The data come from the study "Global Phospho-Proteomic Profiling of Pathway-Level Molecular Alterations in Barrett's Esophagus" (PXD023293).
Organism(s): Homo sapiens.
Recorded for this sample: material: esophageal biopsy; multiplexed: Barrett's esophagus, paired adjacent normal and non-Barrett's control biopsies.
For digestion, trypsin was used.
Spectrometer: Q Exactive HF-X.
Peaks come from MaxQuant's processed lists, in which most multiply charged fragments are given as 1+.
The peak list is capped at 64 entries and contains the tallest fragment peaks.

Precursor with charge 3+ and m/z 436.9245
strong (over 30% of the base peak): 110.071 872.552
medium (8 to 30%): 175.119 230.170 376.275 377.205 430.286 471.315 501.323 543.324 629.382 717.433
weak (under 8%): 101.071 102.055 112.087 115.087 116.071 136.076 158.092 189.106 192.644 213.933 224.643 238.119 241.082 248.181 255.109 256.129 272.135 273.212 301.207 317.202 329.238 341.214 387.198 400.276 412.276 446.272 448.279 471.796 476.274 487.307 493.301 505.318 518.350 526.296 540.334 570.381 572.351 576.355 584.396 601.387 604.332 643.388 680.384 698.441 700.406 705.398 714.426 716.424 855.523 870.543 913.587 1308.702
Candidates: {"[TMT6plex]-SLAQHPSALR": 0.99}
Modified residues: a TMT 6/10/11-plex tag on the N-terminus | Bonds covered: 7 of 9 | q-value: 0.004 | Species: Homo sapiens | Observed mass: 1307.752 Da | Order taken from the database: S7-L9
Fragment assignments:
- 101.07: imm Q
- 110.07: imm H
- 112.09: imm R-NH3
- 158.09: y1-NH3
- 175.12: y1
- 230.17: cleaved tag
- 238.12: int(PSA-H2O)
- 256.13: int(PSA)
- 317.20: b1
- 412.28: b2-H2O
- 430.29: b2
- 446.27: y4
- 501.32: b3
- 526.30: y5-NH3
- 543.32: y5
- 601.39: a4
- 629.38: b4
- 680.38: y6